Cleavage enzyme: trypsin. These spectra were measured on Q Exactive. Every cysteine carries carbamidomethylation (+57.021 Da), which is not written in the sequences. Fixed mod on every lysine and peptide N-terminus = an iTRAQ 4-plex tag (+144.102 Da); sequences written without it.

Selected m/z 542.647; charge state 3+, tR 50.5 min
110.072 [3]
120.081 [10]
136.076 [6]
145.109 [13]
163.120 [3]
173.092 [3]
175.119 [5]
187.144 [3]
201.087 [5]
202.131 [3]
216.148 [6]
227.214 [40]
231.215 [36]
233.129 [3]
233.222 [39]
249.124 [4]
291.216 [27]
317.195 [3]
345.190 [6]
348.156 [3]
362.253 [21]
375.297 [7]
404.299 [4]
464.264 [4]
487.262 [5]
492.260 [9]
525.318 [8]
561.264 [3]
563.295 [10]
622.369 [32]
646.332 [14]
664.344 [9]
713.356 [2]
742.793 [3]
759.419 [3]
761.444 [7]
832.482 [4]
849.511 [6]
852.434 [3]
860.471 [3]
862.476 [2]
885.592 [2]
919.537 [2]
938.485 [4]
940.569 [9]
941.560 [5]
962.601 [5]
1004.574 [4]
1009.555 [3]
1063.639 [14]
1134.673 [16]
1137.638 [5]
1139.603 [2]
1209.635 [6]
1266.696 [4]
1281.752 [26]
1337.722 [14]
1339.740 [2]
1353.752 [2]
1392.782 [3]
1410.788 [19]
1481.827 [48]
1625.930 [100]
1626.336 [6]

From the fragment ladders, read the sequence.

The precursor is at m/z 542.647, its charge is 3+, and its neutral mass is 1624.919 Da.

Take water plus a proton (19.018) as the start and read the y series from the C-terminus:
y1 291.216: +272.198 = K(+144.10)
y2 362.253: +71.037 = A
y3 525.318: +163.065 = Y
y4 622.369: +97.051 = P
y6 849.511: +227.142 = a gap that fits A + R, or L/I + N, or Q + V (order open)
y7 962.601: +113.090 = L/I
y8 1063.639: +101.038 = T
y9 1134.673: +71.034 = A
y10 1281.752: +147.079 = F
y11 1410.788: +129.036 = E
Between the last y ion and the whole peptide (MH+): 215.14 = A with the terminal +144.10

With a proton (1.007) as the starting point, the b ladder from the N-terminus reads:
b1 216.148: +215.141 = A with the terminal +144.10
b2 345.190: +129.042 = E
b3 492.260: +147.070 = F
b4 563.295: +71.035 = A
b5 664.344: +101.049 = T
b(n) 1004.574: +340.230 = an unresolved gap

The steps fix AEFATL[227.142 Da]PYAK, where a mass stands for residues that they leave open. Mass does not tell L from I, so L stands for either.

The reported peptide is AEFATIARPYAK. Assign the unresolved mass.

AR weighs 227.138, for the gap of 227.142.
Peptide mass: 1624.918 Da (calculated).

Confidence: 0.99
Labelled peaks: {"1625.930": "precursor", "622.369": "y4", "291.216": "y1", "1281.752": "y10", "362.253": "y2", "1410.788": "y11", "1134.673": "y9", "646.332": "b5-18", "1063.639": "y8", "145.109": "whole tag", "563.295": "b4", "120.081": "F immonium", "664.344": "b5", "492.260": "b3", "525.318": "y3", "761.444": "y5-17", "345.190": "b2", "849.511": "y6", "136.076": "Y immonium", "216.148": "b1", "962.601": "y7", "832.482": "y6-17", "464.264": "a3", "1004.574": "b8", "348.156": "int. EFA", "759.419": "b6-18", "1392.782": "y11-18", "317.195": "a2"}